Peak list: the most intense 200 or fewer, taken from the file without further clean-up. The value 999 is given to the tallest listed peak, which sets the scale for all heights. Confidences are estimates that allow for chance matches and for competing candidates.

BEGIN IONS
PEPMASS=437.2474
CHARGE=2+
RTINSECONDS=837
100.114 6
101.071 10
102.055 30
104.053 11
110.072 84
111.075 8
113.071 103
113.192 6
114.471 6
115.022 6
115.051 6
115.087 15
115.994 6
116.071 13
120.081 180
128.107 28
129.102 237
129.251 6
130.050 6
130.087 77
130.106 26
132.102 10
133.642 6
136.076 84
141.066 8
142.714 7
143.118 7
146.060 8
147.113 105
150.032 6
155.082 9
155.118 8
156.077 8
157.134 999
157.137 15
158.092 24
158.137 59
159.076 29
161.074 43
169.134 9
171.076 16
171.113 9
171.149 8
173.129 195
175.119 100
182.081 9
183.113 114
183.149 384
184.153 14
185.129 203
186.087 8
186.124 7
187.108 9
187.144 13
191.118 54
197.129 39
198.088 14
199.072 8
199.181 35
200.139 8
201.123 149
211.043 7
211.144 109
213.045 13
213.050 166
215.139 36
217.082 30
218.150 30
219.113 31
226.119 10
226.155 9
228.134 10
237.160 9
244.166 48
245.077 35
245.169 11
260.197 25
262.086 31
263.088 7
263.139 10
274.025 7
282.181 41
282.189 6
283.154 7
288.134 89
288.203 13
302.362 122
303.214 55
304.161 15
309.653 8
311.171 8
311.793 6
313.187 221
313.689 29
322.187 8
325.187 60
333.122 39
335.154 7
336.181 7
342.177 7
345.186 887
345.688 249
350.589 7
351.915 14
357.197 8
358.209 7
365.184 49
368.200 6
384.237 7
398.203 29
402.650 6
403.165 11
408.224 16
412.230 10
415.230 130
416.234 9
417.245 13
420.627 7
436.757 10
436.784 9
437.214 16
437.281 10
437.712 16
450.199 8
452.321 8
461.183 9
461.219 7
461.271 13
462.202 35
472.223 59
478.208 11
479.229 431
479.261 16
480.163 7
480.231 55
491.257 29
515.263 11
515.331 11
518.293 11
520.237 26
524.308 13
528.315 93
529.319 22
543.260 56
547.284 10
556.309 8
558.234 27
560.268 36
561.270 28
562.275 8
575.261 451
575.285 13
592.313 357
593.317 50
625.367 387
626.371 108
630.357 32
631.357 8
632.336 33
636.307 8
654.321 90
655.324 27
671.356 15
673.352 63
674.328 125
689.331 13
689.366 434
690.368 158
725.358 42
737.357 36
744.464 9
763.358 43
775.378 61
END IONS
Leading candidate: AIPINM[Oxidation]AK
Match probability: 99%
Close rivals: none close
PTMs: oxidation on M6
Molecular formula: C38H68N10O11S
Calculated monoisotopic mass: 872.4790 Da
Matched intensity: 63%
Backbone bonds with an ion: 6 of 7
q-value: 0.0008
Peptide ends: one end was not made by the enzyme
Order not shown by the fragments: A1-I2
Marked peaks: {"147.11": "y1", "218.15": "y2", "365.18": "y3", "479.23": "y4", "592.31": "y5", "689.37": "y6", "345.19": "y6++", "185.13": "b2", "282.18": "b3", "129.10": "y1-H2O", "130.09": "y1-NH3", "200.14": "y2-H2O", "201.12": "y2-NH3", "415.23": "y4-CH4SO", "461.22": "y4-H2O", "462.20": "y4-NH3", "528.32": "y5-CH4SO", "575.29": "y5-NH3", "625.37": "y6-CH4SO", "313.19": "y6-CH4SO++", "157.13": "a2", "183.15": "IP-CO internal", "211.14": "IP internal", "228.13": "IN internal", "262.09": "NM[Oxidation] internal", "325.19": "PIN internal", "333.12": "NM[Oxidation]A internal", "472.22": "PINM[Oxidation] internal", "543.26": "PINM[Oxidation]A internal", "104.05": "imm. M", "158.14": "a2 M+1", "184.15": "IP-CO internal M+1", "263.09": "NM[Oxidation] internal M+1", "313.69": "y6-CH4SO++ M+1", "345.69": "y6++ M+1", "416.23": "y4-CH4SO M+1", "480.23": "y4 M+1", "529.32": "y5-CH4SO M+1", "593.32": "y5 M+1", "626.37": "y6-CH4SO M+1", "690.37": "y6 M+1"}

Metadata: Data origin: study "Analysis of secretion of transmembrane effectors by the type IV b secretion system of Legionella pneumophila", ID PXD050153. The material is from Legionella pneumophila. Enzyme used for proteolysis: trypsin. Acquired on Q Exactive with HCD.